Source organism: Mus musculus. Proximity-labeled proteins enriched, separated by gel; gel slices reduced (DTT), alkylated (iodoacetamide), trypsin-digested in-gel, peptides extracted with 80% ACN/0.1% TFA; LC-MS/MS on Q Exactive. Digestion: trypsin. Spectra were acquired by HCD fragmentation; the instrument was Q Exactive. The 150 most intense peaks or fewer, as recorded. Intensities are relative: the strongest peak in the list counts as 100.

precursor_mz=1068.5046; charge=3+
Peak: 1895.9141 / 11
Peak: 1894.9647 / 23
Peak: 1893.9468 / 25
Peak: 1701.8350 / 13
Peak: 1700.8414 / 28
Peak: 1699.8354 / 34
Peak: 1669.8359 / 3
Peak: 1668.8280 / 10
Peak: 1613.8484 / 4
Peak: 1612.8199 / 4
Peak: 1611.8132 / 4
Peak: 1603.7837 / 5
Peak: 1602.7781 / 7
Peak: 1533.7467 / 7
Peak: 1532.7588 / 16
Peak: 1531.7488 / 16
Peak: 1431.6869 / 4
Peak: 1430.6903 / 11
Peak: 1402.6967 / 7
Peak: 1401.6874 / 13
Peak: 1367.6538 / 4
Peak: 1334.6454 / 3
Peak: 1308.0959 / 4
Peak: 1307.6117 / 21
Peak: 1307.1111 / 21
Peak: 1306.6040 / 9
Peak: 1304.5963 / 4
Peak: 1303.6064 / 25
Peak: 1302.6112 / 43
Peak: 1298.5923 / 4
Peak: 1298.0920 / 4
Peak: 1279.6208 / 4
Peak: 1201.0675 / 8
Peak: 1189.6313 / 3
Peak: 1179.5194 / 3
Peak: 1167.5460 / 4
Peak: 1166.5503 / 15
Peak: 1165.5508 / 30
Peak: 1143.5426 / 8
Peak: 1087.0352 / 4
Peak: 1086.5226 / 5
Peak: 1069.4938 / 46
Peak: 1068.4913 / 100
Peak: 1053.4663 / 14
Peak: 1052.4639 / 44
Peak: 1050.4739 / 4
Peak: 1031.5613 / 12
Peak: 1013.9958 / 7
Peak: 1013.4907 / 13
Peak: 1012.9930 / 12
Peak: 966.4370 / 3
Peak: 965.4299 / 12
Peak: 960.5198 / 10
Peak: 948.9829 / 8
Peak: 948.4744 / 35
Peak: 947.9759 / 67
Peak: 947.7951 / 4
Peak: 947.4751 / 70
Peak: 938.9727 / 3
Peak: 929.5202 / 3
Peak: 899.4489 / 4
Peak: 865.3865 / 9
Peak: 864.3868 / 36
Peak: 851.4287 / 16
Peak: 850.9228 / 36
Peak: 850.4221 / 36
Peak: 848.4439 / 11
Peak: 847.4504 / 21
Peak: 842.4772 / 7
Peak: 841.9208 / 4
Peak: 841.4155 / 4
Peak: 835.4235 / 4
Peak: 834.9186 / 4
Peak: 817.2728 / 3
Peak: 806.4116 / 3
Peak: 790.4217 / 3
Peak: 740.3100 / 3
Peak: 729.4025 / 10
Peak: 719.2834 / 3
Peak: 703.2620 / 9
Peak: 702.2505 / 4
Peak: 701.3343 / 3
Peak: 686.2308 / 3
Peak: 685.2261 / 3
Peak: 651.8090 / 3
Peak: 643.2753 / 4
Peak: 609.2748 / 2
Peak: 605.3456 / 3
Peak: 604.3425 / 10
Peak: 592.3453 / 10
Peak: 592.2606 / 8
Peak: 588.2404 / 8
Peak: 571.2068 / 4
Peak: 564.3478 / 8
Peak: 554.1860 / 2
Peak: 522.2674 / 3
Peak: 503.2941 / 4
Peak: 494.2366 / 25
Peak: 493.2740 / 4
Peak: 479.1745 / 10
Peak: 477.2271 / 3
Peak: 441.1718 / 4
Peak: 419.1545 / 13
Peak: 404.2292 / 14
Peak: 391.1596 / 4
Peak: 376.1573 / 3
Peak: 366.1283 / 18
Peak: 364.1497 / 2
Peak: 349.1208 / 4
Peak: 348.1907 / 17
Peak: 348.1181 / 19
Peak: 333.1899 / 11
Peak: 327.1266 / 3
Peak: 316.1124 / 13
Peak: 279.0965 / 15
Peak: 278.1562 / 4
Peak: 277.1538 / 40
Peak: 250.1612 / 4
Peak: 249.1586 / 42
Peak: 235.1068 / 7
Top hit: IYAEDPDNNFMPGAGPLVHLSTPSADMSTR
Match confidence: 90%
Other contenders: nothing close
Theoretical neutral mass: 3202.4699 Da
Backbone bonds with an ion: 18 of 29
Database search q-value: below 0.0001
Source protein: Methylcrotonoyl-CoA carboxylase subunit alpha, mitochondrial (Mccc1, Q99MR8)
Position in protein: 382-411
Peak assignments: 1068.4913 precursor^3+; 947.4751 y19^2+; 947.9759 y19^2+ M+1; 1052.4639 y10; 1302.6112 y12; 249.1586 a2; 277.1538 b2; 864.3868 y8; 948.4744 y19^2+ M+2; 1165.5508 y11; 1893.9468 y19; 494.2366 y4; 1303.6064 y12 M+1; 1894.9647 y19 M+1; 1307.1111 y25^2+ M+1; 1307.6117 y25^2+ M+2; 348.1907 b3; 1166.5503 y11 M+1; 1053.4663 y10 M+1; 1013.4907 y20^2+ M+1; 316.1124 internal AED; 1401.6874 y13; 965.4299 y9; 1012.9930 y20^2+; 1668.8280 y16; 479.1745 internal YAED; 865.3865 y8 M+1; 1306.6040 y25^2+; 588.2404 internal PDNNF; 1143.5426 y22^2+; 948.9829 y19^2+ M+3; 592.2606 b5; 1013.9958 y20^2+ M+2; 1402.6967 y13 M+1; 235.1068 internal YA; 1086.5226 y21^2+; 441.1718 internal PDNN; 1612.8199 y15 M+1; 1611.8132 y15; 1167.5460 y11 M+2; 493.2740 internal PGAGPL; 834.9186 y16^2+; 1298.0920 b25^2+; 250.1612 a2 M+1; 1298.5923 b25^2+ M+1; 835.4235 y16^2+ M+1; 278.1562 b2 M+1; 1669.8359 y16 M+1; 938.9727 y19-NH3^2+; 376.1573 internal NNF; 651.8090 y12^2+; 327.1266 internal PDN; 806.4116 y15^2+; 966.4370 y9 M+1; 477.2271 b4; 719.2834 internal PDNNFM; 701.3343 y13^2+; 364.1497 internal YAE; 609.2748 y5